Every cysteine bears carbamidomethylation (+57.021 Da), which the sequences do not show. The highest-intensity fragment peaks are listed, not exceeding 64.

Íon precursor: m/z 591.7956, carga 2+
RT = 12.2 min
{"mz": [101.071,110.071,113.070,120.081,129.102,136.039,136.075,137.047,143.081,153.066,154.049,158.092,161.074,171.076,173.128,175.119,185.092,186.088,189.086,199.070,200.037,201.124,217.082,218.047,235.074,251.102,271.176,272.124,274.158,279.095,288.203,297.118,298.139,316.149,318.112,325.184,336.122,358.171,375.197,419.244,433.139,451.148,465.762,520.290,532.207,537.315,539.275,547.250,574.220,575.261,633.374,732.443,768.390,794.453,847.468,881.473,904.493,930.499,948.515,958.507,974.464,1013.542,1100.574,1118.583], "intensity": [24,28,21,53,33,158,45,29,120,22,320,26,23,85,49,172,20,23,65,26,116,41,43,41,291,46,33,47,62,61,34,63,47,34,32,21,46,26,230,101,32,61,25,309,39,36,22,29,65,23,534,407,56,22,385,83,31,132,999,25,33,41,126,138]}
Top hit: SM(ox)TDVLTMLR
Probability correct: 99%
Modified residues: oxidation on M2; Molecular formula: C48H87N13O17S2; Mass error: -1.5 ppm; Bonds covered: 8 of 9; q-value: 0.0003; Observed mass: 1181.577 Da; Order taken from the database: S1-M2
Fragment ions: 158.092 y(1)-NH3 | 171.076 b(2)-CH4SO | 175.119 y(1) | 189.086 internal TD-CO | 199.070 internal TD-H2O | 217.082 internal TD | 235.074 b(2) | 271.176 y(2)-NH3 | 272.124 b(3)-CH4SO | 288.203 y(2) | 298.139 internal TDV-H2O | 316.149 internal TDV | 318.112 b(3)-H2O | 336.122 b(3) | 419.244 y(3) | 433.139 b(4)-H2O | 451.148 b(4) | 520.290 y(4) | 532.207 b(5)-H2O | 539.275 y(9)-H2O^2 | 633.374 y(5) | 732.443 y(6) | 847.468 y(7) | 930.499 y(8)-H2O | 948.515 y(8)

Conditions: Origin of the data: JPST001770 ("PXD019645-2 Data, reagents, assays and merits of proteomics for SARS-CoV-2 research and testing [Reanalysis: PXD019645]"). Protein digestion was performed with trypsin. Recorded on Orbitrap Fusion Lumos.